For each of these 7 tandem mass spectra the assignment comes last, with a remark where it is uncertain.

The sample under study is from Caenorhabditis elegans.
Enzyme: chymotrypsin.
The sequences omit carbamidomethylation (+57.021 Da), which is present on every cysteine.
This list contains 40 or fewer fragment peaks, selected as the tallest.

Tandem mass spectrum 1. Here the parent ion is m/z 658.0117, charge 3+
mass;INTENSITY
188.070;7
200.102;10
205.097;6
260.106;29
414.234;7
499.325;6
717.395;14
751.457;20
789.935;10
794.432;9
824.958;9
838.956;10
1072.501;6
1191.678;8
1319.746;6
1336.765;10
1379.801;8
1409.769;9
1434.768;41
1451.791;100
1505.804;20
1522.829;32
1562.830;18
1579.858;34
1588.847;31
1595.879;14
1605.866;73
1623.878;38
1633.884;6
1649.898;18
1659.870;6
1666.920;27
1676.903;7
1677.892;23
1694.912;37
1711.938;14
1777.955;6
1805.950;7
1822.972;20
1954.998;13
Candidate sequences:
1) LRLRPDRVAMQDATAQM (good)
Error: -0.5 ppm | Protein's organism: Caenorhabditis elegans | Precursor neutral mass: 1971.013 Da
Matched peaks:
m/z 751.457: b6+
m/z 1336.765: b11+
m/z 1451.791: b12+
m/z 1522.829: b13+
m/z 1623.878: b14+
m/z 1694.912: b15+
m/z 1822.972: b16+
m/z 260.106: y2-H2O+
m/z 1191.678: b10-NH3+
m/z 1319.746: b11-NH3+
m/z 1434.768: b12-NH3+
m/z 717.395: b12-H2O++
m/z 1505.804: b13-NH3+
m/z 1605.866: b14-H2O+
m/z 1676.903: b15-H2O+
m/z 1677.892: b15-NH3+
m/z 838.956: b15-H2O++
m/z 1805.950: b16-NH3+
m/z 1595.879: a14+
m/z 1666.920: a15+
m/z 200.102: int. AQ

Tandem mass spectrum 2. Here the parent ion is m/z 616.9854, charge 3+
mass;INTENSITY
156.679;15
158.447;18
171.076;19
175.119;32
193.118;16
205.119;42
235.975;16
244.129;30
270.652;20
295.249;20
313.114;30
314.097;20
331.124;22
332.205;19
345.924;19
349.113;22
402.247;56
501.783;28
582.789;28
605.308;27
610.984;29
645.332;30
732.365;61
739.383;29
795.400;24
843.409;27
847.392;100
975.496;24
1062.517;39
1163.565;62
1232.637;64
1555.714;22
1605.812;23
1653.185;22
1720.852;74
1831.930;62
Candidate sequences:
1) KDQSVKTSKDSQDVQR (firm)
Error: +0.4 ppm | Protein's organism: Caenorhabditis elegans | Precursor neutral mass: 1847.934 Da
Matched peaks:
m/z 175.119: y1+
m/z 402.247: y3+
m/z 645.332: y5+
m/z 732.365: y6+
m/z 847.392: y7+
m/z 1062.517: y9+
m/z 1163.565: y10+
m/z 739.383: y13++
m/z 1605.812: y14+
m/z 1720.852: y15+
m/z 244.129: b2+
m/z 501.783: b9++
m/z 610.984: precursor-H2O+++
m/z 313.114: int. DQS-H2O
m/z 331.124: int. DQS

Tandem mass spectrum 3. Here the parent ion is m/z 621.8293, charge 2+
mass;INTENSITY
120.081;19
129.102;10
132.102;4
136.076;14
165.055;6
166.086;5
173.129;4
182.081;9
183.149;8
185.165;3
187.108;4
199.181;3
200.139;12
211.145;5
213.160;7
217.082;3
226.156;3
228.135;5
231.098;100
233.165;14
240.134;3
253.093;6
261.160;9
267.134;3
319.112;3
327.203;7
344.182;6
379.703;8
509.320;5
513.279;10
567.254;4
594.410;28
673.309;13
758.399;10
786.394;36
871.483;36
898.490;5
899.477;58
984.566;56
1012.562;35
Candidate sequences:
1) LARGDCLIIPD (firm)
Error: +0.2 ppm | Protein's organism: Caenorhabditis elegans | Precursor neutral mass: 1241.644 Da
Matched peaks:
m/z 231.098: y2+
m/z 344.182: y3+
m/z 513.279: b5+
m/z 673.309: b6+
m/z 786.394: b7+
m/z 899.477: b8+
m/z 1012.562: b9+
m/z 758.399: a7+
m/z 871.483: a8+
m/z 984.566: a9+
m/z 183.149: int. IP-CO
m/z 211.145: int. IP

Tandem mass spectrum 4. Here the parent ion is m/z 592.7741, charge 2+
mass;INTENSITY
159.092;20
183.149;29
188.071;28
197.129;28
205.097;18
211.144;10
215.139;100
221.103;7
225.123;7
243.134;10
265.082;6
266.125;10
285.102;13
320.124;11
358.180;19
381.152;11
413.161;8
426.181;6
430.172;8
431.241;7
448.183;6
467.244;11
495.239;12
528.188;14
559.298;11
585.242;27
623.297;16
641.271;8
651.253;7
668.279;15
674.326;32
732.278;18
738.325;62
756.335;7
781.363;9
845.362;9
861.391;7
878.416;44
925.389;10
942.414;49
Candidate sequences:
1) ELPIM(+15.99)HQDW (firm)
Error: +0.4 ppm | Precursor neutral mass: 1183.534 Da
Matched peaks:
m/z 205.097: y1+
m/z 320.124: y2+
m/z 448.183: y3+
m/z 585.242: y4+
m/z 732.278: y5+
m/z 845.362: y6+
m/z 942.414: y7+
m/z 243.134: b2+
m/z 430.172: y3-H2O+
m/z 668.279: y5-CH4SO+
m/z 781.363: y6-CH4SO+
m/z 878.416: y7-CH4SO+
m/z 925.389: y7-NH3+
m/z 225.123: b2-H2O+
m/z 215.139: a2+
m/z 183.149: int. LP-CO
m/z 211.144: int. LP
m/z 266.125: int. HQ
m/z 285.102: int. M(+15.99)H
m/z 358.180: int. PIM(+15.99)
m/z 381.152: int. HQD
m/z 413.161: int. M(+15.99)HQ
m/z 495.239: int. PIM(+15.99)H
m/z 528.188: int. M(+15.99)HQD
m/z 623.297: int. PIM(+15.99)HQ
m/z 738.325: int. PIM(+15.99)HQD
m/z 159.092: immonium W

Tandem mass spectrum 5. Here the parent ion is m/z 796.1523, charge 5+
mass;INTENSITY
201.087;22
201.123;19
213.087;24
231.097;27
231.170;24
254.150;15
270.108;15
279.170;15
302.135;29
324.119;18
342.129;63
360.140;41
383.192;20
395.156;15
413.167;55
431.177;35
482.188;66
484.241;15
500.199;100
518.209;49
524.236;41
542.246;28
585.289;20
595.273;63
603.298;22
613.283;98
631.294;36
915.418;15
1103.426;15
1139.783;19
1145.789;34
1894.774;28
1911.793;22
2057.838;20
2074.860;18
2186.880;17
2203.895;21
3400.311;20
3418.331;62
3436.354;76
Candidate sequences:
1) QISEERGDHKQDEDDEYEEEDEKNENEDIVVVL (tentative)
Precursor neutral mass: 3975.725 Da
Matched peaks:
m/z 231.170: y2+
m/z 915.418: b8+
m/z 1911.793: b16+
m/z 2074.860: b17+
m/z 2203.895: b18+
m/z 1145.789: b28+++
m/z 1894.774: b16-NH3+
m/z 2057.838: b17-NH3+
m/z 2186.880: b18-NH3+
m/z 3418.331: b28-NH3+

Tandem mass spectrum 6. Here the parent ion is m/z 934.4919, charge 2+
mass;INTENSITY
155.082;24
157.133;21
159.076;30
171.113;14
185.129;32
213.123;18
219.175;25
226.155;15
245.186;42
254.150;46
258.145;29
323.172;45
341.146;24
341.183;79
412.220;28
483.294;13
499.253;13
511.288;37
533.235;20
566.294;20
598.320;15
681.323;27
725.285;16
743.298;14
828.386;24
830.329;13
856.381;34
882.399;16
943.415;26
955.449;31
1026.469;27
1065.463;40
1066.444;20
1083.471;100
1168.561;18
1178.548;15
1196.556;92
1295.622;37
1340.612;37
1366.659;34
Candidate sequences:
1) SAVPGVSPGADSNGSGIVALL (good)
Error: +0.3 ppm | Protein's organism: Caenorhabditis elegans | Precursor neutral mass: 1866.969 Da
Matched peaks:
m/z 245.186: y2+
m/z 159.076: b2+
m/z 258.145: b3+
m/z 412.220: b5+
m/z 511.288: b6+
m/z 598.320: b7+
m/z 1196.556: b14+
m/z 1340.612: b16+
m/z 1178.548: b14-H2O+
m/z 483.294: a6+
m/z 1168.561: a14+
m/z 254.150: int. VPG
m/z 341.146: int. PGAD
m/z 341.183: int. PGVS

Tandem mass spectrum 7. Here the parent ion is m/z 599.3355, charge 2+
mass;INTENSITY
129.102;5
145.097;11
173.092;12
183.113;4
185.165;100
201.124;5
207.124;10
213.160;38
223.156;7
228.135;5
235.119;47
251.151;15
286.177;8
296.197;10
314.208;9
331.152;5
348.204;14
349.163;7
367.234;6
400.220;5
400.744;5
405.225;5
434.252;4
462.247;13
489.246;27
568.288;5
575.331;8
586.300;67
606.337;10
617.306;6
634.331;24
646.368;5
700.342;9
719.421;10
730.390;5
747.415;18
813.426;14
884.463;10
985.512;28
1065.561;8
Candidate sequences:
1) LVTALNPHIGY (firm)
Error: +0.9 ppm | Protein's organism: Caenorhabditis elegans | Precursor neutral mass: 1196.656 Da
Matched peaks:
m/z 489.246: y4+
m/z 586.300: y5+
m/z 700.342: y6+
m/z 813.426: y7+
m/z 884.463: y8+
m/z 985.512: y9+
m/z 213.160: b2+
m/z 314.208: b3+
m/z 296.197: b3-H2O+
m/z 367.234: b4-H2O+
m/z 185.165: a2+
m/z 145.097: int. TA-CO
m/z 173.092: int. TA
m/z 183.113: int. VT-H2O
m/z 201.124: int. VT
m/z 207.124: int. PH-CO
m/z 223.156: int. HI-CO
m/z 228.135: int. LN
m/z 235.119: int. PH
m/z 251.151: int. HI
m/z 286.177: int. TAL
m/z 348.204: int. PHI
m/z 349.163: int. NPH
m/z 400.220: int. TALN
m/z 405.225: int. PHIG
m/z 462.247: int. LNPH